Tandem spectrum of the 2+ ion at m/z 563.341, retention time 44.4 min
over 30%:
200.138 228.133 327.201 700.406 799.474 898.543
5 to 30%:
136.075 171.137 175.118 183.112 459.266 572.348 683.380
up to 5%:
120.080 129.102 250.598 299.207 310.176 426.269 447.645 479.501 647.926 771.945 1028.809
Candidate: NLVVQLGNLR
Confidence in the match: near certain
Modified residues: none
Calculated mass: 1124.6666 Da
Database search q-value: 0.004
Residues the ladder does not order: N1-L2, G7-L9
What each peak is: 175.12 y1 | 200.14 a2 | 228.13 b2 | 299.21 a3 | 310.18 b3-NH3 | 327.20 b3 | 426.27 b4 | 459.27 y4 | 572.35 y5 | 683.38 y6-NH3 | 700.41 y6 | 799.47 y7 | 898.54 y8

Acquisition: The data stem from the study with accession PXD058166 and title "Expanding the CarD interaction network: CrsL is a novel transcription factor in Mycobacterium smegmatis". Taxonomy: Mycolicibacterium smegmatis. The sample: material: cells; genotype: ApeB-FLAG; treatment: anhydrotetracycline induction; dose: 10 ng/mL anhydrotetracycline; time: stationary phase (24 h); medium: Middlebrook 7H9 with 0.2% glycerol and 0.05% Tween 80; extract: anti-FLAG immunoprecipitation eluate. Proteolysis: trypsin. For these measurements the instrument was Orbitrap Fusion Lumos and fragmentation was done by HCD.